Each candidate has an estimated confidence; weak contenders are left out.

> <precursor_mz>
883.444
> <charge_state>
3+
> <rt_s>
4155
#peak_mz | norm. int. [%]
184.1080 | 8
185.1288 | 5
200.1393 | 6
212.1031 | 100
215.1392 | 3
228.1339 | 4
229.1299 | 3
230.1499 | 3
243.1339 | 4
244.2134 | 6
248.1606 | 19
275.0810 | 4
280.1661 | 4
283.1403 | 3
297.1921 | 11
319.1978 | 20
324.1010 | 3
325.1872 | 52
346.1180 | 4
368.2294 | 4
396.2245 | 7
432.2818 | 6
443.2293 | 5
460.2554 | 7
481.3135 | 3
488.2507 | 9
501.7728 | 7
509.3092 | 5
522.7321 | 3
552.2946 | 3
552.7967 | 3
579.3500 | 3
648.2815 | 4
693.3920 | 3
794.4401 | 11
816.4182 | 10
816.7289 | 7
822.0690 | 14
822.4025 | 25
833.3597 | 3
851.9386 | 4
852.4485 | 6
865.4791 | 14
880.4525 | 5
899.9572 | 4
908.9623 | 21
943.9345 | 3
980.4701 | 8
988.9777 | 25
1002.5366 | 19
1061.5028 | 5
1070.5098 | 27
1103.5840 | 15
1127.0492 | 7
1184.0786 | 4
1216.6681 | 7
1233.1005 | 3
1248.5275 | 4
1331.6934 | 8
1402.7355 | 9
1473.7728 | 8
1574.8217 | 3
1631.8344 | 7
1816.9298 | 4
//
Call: LAPNIYC(cam)GGAGTAADLTHATNFIATK (99%)
Modified residues: carbamidomethylation on C7 | Elemental formula: C116H182N32O37S | Calculated monoisotopic mass: 2647.3064 Da | Intensity explained: 89% | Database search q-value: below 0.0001
Ion assignments: 184.1080 int(PN-CO), 185.1288 b2, 200.1393 int(NI-CO), 212.1031 int(PN), 215.1392 int(LT), 228.1339 int(NI), 230.1499 y2-H2O, 248.1606 y2, 275.0810 int(C(cam)GG), 283.1403 int(APN), 319.1978 y3, 324.1010 int(YC(cam)), 325.1872 int(PNI), 346.1180 int(C(cam)GGA), 368.2294 a4, 396.2245 b4, 432.2818 y4, 481.3135 a5, 488.2507 int(PNIY), 501.7728 y9^2, 509.3092 b5, 552.2946 y10^2, 552.7967 y10^2+i, 579.3500 y5, 648.2815 int(PNIYC(cam)), 693.3920 y6, 794.4401 y7, 816.4182 y16^2, 822.0690 y24^3, 822.4025 y24^3+i, 851.9386 y17^2, 865.4791 y8, 880.4525 y18^2, 899.9572 y19-H2O^2, 908.9623 y19^2, 980.4701 y20-NH3^2, 988.9777 y20^2, 1002.5366 y9, 1061.5028 y21-H2O^2, 1070.5098 y21^2, 1103.5840 y10, 1127.0492 y22^2, 1184.0786 y23^2, 1216.6681 y11, 1331.6934 y12, 1402.7355 y13, 1473.7728 y14, 1574.8217 y15, 1631.8344 y16, 1816.9298 y19

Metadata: Derived from Entamoeba histolytica HM-1:IMSS. Conditions of this sample: strain: HM-1:IMSS; material: trophozoites; genotype: HA-EhRacM overexpression; treatment: DSP crosslinking; medium: BIS medium; extract: anti-HA co-immunoprecipitation eluate. The digest was prepared with trypsin. Recorded on Orbitrap Fusion Lumos.